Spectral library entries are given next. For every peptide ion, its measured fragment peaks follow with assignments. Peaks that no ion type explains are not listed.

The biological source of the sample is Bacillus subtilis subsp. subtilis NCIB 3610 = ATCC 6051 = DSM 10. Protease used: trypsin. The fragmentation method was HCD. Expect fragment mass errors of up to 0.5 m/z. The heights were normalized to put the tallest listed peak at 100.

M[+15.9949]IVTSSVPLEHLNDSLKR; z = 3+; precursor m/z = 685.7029
233.2	100	a2
261.1	52	b2
360.2	42	b3
443.2	15	b4-H2O
503.3	17	y4
556.4	16	y9^2
661.3	80	y11^2
798.0	16	y14^2
845.4	16	y7
848.4	47	y15^2
898.1	14	y16^2
982.5	14	y8
Conf.: very high

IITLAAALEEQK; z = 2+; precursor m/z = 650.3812
227.2	100	b2
275.1	18	y2
310.3	59	b3-H2O
328.3	51	b3
404.2	22	y3
413.2	19	a4
423.2	18	b4-H2O
533.1	24	y4
646.2	22	y5
717.3	38	y6
788.3	33	y7
859.3	56	y8
1073.5	42	y10
Conf.: very high

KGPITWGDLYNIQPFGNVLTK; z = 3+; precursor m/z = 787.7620
231.1	32	y4^2 or y2-NH3
248.1	12	y2
249.1	14	b5^2
344.1	21	y3-NH3
361.2	12	y3
396.2	19	b4
438.4	38	y8^2
497.3	12	b5
631.2	27	y6
632.3	10	y6 13C
778.3	20	y7
855.3	13	b8
875.3	100	y8
876.4	65	y8 13C
968.4	43	b9
969.5	33	b9 13C
986.4	20	y9-NH3
1003.6	9	y9
1131.4	14	b10
Conf.: very high

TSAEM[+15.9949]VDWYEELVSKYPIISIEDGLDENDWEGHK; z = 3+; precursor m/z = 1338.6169
284.1	39	y2
341.2	99	y3
389.1	56	b4
443.3	26	y7^2
470.3	59	y4
471.4	21	y4 13C
518.1	81	b5-H2O
536.1	71	b5
617.2	28	b6-H2O
635.2	49	b6
656.2	86	y5
750.3	100	b7
771.3	56	y6
772.2	33	y6 13C
885.3	39	y7
936.4	42	b8
1014.3	62	y8
1115.7	44	y19^2
1129.4	42	y9
1179.6	31	y20^2 or b20^2
Conf.: very high

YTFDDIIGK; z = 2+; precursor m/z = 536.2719
204.2	35	y2
237.1	95	a2
247.1	16	b2-H2O
265.1	33	b2
299.2	6	y3-H2O
317.2	47	y3
430.2	13	y4
545.3	20	y5
642.1	6	b5
660.3	34	y6
661.4	11	y6 13C
807.4	100	y7
808.4	29	y7 13C
908.3	43	y8
909.3	19	y8 13C
Conf.: very high